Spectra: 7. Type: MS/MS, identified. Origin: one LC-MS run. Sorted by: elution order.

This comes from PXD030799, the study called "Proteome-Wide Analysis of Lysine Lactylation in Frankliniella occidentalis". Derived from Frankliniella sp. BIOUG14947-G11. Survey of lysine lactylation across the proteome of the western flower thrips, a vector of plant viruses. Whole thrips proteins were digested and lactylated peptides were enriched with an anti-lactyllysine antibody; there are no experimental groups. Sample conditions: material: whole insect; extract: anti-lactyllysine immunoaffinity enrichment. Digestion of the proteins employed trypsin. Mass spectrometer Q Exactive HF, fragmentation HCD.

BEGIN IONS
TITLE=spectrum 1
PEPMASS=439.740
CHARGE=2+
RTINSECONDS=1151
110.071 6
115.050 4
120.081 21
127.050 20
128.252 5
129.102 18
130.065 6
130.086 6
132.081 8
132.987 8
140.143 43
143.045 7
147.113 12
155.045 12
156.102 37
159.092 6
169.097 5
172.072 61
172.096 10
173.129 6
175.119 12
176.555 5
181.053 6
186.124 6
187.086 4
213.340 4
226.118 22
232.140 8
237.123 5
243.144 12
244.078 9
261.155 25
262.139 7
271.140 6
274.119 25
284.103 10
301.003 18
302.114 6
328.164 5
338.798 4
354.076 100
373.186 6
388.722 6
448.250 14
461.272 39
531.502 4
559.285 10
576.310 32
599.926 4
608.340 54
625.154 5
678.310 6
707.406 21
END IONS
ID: GNVFK(lac)NK 90%
Modified residues: lactylation on K5
Fragment assignments:
y1 147.113
y2 261.155
y3 461.272
y4 608.340
y5 707.406
b2 172.072
b3 271.140
y1-H2O 129.102
y1-NH3 130.086
b2-NH3 155.045
a3 243.144
F immonium 120.081

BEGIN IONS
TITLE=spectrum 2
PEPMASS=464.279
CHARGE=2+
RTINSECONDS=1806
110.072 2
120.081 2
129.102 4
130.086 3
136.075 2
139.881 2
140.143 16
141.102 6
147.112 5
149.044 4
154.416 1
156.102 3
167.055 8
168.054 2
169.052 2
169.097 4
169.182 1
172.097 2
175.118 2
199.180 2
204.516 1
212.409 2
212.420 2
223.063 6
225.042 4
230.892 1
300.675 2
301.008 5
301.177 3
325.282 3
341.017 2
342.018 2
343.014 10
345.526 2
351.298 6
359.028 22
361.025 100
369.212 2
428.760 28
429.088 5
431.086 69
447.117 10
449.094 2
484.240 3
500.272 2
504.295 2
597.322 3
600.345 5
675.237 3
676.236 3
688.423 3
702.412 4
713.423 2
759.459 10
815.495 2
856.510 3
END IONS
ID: APAK(lac)DLIK 90%
Modified residues: lactylation on K4
Fragment assignments:
y1 147.112
y5 688.423
y6 759.459
y7 856.510
y7++ 428.760
b2 169.097
y1-H2O 129.102
y1-NH3 130.086
a2 141.102

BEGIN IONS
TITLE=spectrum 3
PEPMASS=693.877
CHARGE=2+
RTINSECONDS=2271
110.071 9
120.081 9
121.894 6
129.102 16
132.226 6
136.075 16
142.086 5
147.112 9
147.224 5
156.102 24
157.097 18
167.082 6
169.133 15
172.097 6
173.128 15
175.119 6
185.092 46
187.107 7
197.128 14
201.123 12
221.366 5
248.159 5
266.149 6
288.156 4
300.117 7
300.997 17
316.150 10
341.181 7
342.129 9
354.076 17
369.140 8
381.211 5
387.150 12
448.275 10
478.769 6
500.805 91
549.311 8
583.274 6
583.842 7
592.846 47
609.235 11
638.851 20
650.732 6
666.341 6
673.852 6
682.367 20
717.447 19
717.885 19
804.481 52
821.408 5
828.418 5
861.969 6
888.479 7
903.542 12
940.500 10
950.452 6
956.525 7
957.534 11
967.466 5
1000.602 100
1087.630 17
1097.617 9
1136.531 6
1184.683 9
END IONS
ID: SDPSPVSGVIK(lac)TK 90%
Modified residues: lactylation on K11
Fragment assignments:
y1 147.112
y2 248.159
y3 448.275
y6 717.447
y7 804.481
y8 903.542
y9 1000.602
y9++ 500.805
y10 1087.630
y11 1184.683
y11++ 592.846
b3 300.117
b4 387.150
b6 583.274
y1-H2O 129.102
y11-H2O++ 583.842
b4-H2O 369.140
internal-GV 157.097
internal-PS-H2O 167.082
internal-PV-CO 169.133
internal-PS 185.092
internal-VS 187.107
internal-PV 197.128
internal-PVSG 341.181
internal-PSPV 381.211

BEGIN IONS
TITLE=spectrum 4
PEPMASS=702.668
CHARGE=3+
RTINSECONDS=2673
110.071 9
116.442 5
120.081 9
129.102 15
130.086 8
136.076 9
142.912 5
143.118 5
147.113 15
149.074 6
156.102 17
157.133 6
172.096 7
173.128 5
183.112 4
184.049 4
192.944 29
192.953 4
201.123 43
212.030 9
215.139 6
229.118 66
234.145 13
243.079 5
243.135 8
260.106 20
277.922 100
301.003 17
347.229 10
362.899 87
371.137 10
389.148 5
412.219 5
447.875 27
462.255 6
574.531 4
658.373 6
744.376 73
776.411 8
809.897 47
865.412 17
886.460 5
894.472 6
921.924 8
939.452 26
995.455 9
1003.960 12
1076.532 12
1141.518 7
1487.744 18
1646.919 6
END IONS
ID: VEMQMPNK(lac)HYNSLDLSK 85%
Modified residues: lactylation on K8
Fragment assignments:
y1 147.113
y2 234.145
y3 347.229
y4 462.255
y7 776.411
y9 1076.532
y12 1487.744
y12++ 744.376
y13++ 809.897
y15++ 939.452
y16++ 1003.960
b2 229.118
y1-H2O 129.102
y1-NH3 130.086
y14-NH3++ 865.412
y16-NH3++ 995.455
a2 201.123
internal-MQ 260.106
internal-EMQ-H2O 371.137
internal-EMQ 389.148
internal-PNK(lac) 412.219
H immonium 110.071
Y immonium 136.076

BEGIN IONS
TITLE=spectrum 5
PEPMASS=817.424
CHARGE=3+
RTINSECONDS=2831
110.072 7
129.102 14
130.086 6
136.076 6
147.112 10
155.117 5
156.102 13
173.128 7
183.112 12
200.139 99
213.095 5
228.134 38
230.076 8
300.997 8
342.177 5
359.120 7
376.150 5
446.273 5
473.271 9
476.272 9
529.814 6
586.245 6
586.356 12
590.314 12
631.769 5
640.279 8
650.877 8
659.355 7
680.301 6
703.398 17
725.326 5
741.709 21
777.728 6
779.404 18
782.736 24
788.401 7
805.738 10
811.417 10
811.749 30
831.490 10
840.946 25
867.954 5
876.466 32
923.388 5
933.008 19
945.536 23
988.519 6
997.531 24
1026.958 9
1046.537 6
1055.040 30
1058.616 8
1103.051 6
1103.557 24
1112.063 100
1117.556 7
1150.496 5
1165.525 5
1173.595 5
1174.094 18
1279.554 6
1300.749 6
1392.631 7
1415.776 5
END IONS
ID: NLNDEIAHQDELINKLNK(lac)EK 90%
Modified residues: lactylation on K18
Fragment assignments:
y1 147.112
y3 476.272
y4 590.314
y5 703.398
y6 831.490
y7 945.536
y7++ 473.271
y8 1058.616
y8++ 529.814
y9++ 586.356
y10 1300.749
y10++ 650.877
y11 1415.776
y13++ 840.946
y14++ 876.466
y15++ 933.008
y16++ 997.531
y17++ 1055.040
y18++ 1112.063
y18+++ 741.709
y19+++ 779.404
b2 228.134
b3 342.177
b5 586.245
b11 1279.554
b11++ 640.279
b12 1392.631
y1-H2O 129.102
y1-NH3 130.086
y14-NH3++ 867.954
y16-H2O++ 988.519
y17-NH3++ 1046.537
y18-H2O++ 1103.051
y18-NH3++ 1103.557
b11-NH3++ 631.769
a2 200.139
prec-H2O+++ 811.417
prec-NH3+++ 811.749
internal-ND 230.076
internal-NDE 359.120
H immonium 110.072

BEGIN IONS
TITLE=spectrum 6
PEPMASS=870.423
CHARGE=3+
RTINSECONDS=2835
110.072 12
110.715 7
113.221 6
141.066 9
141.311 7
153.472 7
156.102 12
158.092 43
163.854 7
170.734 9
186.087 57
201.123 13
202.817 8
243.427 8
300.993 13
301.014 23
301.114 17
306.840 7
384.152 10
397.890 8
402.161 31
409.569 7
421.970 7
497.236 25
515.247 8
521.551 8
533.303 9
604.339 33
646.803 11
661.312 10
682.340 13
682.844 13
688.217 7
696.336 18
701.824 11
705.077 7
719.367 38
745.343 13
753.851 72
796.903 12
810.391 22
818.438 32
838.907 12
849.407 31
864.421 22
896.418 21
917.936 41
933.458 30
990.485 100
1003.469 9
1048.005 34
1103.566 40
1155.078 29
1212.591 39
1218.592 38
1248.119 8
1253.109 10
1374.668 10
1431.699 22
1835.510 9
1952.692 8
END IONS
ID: NADTILFHHEGGVDIGDVDAK(lac)ASR 90%
Modified residues: lactylation on K21
Fragment assignments:
y4 533.303
y5 604.339
y6 719.367
y7 818.438
y8 933.458
y9 990.485
y10 1103.566
y11 1218.592
y14 1431.699
y16++ 849.407
y17++ 917.936
y19++ 1048.005
y21++ 1155.078
y22++ 1212.591
y23++ 1248.119
b2 186.087
b3 301.114
b4 402.161
b5 515.247
b12++ 646.803
b13++ 696.336
b14++ 753.851
b15++ 810.391
b16++ 838.907
b17++ 896.418
b19++ 1003.469
b4-H2O 384.152
b5-H2O 497.236
b14-NH3++ 745.343
a2 158.092
prec-H2O+++ 864.421
H immonium 110.072

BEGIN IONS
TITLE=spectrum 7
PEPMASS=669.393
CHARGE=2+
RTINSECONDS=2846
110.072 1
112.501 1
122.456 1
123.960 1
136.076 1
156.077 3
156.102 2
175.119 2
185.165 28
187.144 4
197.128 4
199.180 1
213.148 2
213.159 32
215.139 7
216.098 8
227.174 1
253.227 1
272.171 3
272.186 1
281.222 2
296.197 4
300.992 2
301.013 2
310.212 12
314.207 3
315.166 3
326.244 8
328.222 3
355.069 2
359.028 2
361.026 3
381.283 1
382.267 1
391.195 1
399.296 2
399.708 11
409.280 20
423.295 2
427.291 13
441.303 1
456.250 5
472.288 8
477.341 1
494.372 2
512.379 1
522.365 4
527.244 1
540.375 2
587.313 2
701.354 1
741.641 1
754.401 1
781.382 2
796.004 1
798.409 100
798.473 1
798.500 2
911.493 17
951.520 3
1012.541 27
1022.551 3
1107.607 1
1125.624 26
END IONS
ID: VILTLPNDK(lac)PR 90%
Modified residues: lactylation on K9
Fragment assignments:
y1 175.119
y2 272.171
y3 472.288
y4 587.313
y5 701.354
y6 798.409
y6++ 399.708
y7 911.493
y7++ 456.250
y8 1012.541
y9 1125.624
b2 213.159
b3 326.244
b4 427.291
b5 540.375
y6-NH3 781.382
y6-NH3++ 391.195
y9-H2O 1107.607
b4-H2O 409.280
b5-H2O 522.365
a2 185.165
a4 399.296
a5 512.379
internal-LT-CO 187.144
internal-LT-H2O 197.128
internal-IL-CO 199.180
internal-LT 215.139
internal-IL 227.174
internal-ILT-H2O 310.212
internal-ILT 328.222
internal-ILTL 441.303
internal-PNDK(lac) 527.244